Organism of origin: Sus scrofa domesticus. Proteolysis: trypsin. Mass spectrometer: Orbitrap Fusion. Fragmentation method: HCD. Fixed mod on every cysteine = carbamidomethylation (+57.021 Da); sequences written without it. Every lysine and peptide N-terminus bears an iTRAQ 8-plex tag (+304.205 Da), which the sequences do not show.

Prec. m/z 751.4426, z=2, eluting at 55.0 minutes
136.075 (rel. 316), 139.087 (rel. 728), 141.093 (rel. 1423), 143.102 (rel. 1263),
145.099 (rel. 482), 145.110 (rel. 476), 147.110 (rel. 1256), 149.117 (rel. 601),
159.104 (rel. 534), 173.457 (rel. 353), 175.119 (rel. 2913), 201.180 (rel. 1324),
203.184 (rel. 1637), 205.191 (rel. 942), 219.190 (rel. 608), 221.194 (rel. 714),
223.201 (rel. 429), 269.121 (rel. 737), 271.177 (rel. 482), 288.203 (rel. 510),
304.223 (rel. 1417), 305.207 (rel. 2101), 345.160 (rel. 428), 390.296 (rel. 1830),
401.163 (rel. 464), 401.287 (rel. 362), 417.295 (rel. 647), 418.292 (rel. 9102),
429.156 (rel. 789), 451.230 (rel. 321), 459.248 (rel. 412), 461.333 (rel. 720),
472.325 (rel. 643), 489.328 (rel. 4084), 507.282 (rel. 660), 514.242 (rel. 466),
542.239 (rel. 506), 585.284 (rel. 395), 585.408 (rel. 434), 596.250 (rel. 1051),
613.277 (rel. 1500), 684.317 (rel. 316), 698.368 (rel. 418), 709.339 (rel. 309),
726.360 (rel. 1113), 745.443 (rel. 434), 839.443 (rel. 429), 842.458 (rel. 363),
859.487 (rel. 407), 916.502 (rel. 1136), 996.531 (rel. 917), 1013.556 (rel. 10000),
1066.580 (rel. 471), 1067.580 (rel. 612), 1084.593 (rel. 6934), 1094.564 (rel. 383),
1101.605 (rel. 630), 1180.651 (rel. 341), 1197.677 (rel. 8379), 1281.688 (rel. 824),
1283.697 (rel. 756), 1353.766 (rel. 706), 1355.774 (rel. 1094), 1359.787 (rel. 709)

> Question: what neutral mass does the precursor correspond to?
The neutral mass is 1500.871 Da, from (m/z − 1.00728) × 2.

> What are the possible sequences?
LAPGNCLAILR [almost certain, 99%]

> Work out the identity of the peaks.
* 1013.556 = y(9)
* 1084.593 = y(10)
* 175.119 = y(1)
* 613.277 = int. PGNCLA
* 916.502 = y(8)
* 996.531 = y(9)-17
* 429.156 = int. PGNC
* 507.282 = y(9)^2
* 472.325 = y(4)
* 1101.605 = b(8)
* 288.203 = y(2)
* 542.239 = int. PGNCL
* 271.177 = y(2)-17
* 585.408 = y(5)
* 745.443 = y(6)
* 345.160 = int. CLA
* 859.487 = y(7)
* 842.458 = y(7)-17
* 401.287 = y(3)

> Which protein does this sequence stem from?
BBSome complex member BBS5 (KLHL41, A0A8D0JKT1), residues 472 to 482 (not unique: other genes encoding it, 3).

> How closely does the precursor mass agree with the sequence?
-3.1 ppm, based on a calculated m/z of 751.4449.